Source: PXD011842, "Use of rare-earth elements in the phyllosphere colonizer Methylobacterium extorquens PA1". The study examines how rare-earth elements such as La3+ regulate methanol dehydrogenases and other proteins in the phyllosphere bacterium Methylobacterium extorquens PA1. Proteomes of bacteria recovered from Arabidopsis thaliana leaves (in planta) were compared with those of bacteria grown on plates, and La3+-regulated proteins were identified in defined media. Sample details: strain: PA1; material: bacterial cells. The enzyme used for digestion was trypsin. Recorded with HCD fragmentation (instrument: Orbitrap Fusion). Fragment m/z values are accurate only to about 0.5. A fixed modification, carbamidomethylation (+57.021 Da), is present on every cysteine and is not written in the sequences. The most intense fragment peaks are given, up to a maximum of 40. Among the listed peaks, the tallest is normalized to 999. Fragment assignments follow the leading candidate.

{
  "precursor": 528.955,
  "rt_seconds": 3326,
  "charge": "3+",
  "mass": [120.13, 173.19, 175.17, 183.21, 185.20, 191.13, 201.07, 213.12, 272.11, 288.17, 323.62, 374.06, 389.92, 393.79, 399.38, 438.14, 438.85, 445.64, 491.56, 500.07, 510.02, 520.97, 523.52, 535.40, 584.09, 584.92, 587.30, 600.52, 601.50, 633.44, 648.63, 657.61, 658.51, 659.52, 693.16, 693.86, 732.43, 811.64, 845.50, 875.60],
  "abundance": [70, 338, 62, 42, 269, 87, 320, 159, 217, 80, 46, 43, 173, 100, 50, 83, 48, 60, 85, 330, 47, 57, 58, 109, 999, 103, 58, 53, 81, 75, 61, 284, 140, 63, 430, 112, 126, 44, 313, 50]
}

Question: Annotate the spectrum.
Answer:
584.09 y11(2+)
693.16 y13(2+)
173.19 a2
500.07 y9(2+) or y14(3+)
201.07 b2
657.61 y12(2+)
272.11 b3
389.92 y11(3+)
535.40 y10(2+)
393.79 y7(2+)
120.13 imm. F
175.17 y1
587.30 b6
600.52 y5
438.85 y12(3+)
183.21 b2-H2O

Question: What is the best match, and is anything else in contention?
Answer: SIAFPAPDADVVARR
Estimated confidence: 99%

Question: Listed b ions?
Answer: b2, b3 and b6.

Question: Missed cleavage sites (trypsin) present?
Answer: The sequence shows 1: after R14.